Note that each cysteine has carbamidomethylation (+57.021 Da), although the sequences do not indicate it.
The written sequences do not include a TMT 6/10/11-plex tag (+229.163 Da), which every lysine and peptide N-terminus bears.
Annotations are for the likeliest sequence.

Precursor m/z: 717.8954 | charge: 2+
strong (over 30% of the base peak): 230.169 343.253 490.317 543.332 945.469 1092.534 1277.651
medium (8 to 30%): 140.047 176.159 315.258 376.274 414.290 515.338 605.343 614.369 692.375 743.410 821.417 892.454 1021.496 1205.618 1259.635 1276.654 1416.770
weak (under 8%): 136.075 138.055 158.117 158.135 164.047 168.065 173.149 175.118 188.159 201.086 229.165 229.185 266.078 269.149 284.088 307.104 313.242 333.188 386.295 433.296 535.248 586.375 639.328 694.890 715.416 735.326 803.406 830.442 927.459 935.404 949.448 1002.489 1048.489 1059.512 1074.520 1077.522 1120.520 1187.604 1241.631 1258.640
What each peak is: 230.169: tag ion; 490.317: y3; 343.253: b1; 945.469: b7; 543.332: b3; 1092.534: y9; 315.258: a1; 414.290: b2; 892.454: y7; 692.375: y5; 743.410: b5; 614.369: b4; 1021.496: y8; 821.417: y6; 376.274: y1; 605.343: y4; 515.338: a3; 433.296: y2; 1059.512: b9; 830.442: b6; 715.416: a5; 1002.489: b8; 386.295: a2; 586.375: a4; 803.406: y6-H2O; 927.459: b7-H2O; 201.086: internal AE; 1074.520: y9-H2O
Best hit: LAEAESDGGK
Confidence: high
Other candidates: none found
Calculated mass: 1433.7768 Da | Precursor error: -0.4 ppm | Bonds covered: 9 of 9 | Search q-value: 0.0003 | From protein: Dystrophin (NEMVEDRAFT_v1g105253, A7S5C8) | Organism: Nematostella vectensis

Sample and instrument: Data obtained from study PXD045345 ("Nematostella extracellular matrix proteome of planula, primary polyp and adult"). Sample species: Nematostella vectensis. Experimental condition: material: decellularized mesoglea (extracellular matrix). Cleaved with trypsin. Measured on Q Exactive.